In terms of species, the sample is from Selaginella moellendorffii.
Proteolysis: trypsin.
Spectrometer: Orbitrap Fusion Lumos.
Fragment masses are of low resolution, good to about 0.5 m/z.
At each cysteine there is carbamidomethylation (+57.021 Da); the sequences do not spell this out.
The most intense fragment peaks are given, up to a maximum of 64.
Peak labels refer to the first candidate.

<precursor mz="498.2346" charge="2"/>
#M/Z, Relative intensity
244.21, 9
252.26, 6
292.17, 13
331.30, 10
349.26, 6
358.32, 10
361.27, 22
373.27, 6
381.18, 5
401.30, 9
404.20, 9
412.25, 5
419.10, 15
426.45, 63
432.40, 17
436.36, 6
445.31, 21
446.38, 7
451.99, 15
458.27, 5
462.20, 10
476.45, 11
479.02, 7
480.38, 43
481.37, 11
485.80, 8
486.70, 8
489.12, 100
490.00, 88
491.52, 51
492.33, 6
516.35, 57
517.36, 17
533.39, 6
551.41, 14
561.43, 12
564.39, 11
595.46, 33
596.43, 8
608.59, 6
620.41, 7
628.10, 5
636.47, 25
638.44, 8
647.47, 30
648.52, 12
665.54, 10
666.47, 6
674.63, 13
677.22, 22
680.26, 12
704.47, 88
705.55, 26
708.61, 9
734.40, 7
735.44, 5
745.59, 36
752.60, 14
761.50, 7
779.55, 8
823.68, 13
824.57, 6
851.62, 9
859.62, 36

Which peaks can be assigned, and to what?
y2+ (244.21), y3+ (331.30), a4+ (373.27), b4+ (401.30), y4+ (432.40), p-H2O++ (489.12), b5+ (564.39), y5+ (595.46), y5+ M+1 (596.43), b6-H2O+ (647.47), b6-H2O+ M+1 (648.52), b6+ (665.54), y6+ (708.61), b7-H2O+ (734.40), b7+ (752.60), y7+ (823.68), y7+ M+1 (824.57)

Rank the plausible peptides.
GDDLYTSPK
Assignment confidence: 90%

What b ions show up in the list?
b4, b5, b6 and b7.